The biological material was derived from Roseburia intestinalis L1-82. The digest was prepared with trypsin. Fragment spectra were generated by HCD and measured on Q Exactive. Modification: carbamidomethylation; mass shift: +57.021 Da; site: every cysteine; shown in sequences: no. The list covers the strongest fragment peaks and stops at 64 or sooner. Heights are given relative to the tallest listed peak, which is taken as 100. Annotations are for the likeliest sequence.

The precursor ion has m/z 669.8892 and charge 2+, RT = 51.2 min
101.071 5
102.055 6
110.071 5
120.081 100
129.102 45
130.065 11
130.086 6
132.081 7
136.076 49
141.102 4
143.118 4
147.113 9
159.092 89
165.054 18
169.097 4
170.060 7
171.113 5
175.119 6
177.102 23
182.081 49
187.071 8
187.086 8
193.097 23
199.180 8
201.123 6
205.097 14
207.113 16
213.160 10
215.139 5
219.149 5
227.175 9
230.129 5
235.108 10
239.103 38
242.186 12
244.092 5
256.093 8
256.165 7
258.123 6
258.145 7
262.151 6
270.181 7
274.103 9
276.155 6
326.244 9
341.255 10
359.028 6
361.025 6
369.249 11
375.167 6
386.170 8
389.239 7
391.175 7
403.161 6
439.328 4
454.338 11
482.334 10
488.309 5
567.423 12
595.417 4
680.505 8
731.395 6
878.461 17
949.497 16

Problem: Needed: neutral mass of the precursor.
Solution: The expression (m/z − 1.00728) × 2 evaluates to 1337.764 Da.

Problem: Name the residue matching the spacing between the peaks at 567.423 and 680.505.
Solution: A residue mass of 113.084, that of leucine or isoleucine (L/I), matches the observed gap of 113.082.

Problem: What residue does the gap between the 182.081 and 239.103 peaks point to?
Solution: That is a gap of 57.022, so it matches glycine (G) (residue mass 57.021).

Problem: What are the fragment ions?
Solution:
- 182.081: y1
- 239.103: y2
- 386.170: y3
- 242.186: b2
- 341.255: b3
- 454.338: b4
- 567.423: b5
- 680.505: b6
- 256.093: internal GES-H2O
- 274.103: internal GES
- 326.244: internal VLL
- 439.328: internal VLLI
- 102.055: immonium E
- 120.081: immonium F
- 136.076: immonium Y

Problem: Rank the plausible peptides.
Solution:
1) IKVLLIGESFGY (prob. 99%)

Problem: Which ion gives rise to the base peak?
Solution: The ion at m/z 120.081 is immonium F, corresponding to the immonium ion of phenylalanine.

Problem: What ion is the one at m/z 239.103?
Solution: The identity of the m/z 239.103 peak is y2: the last 2 residues (GY), charge 1+.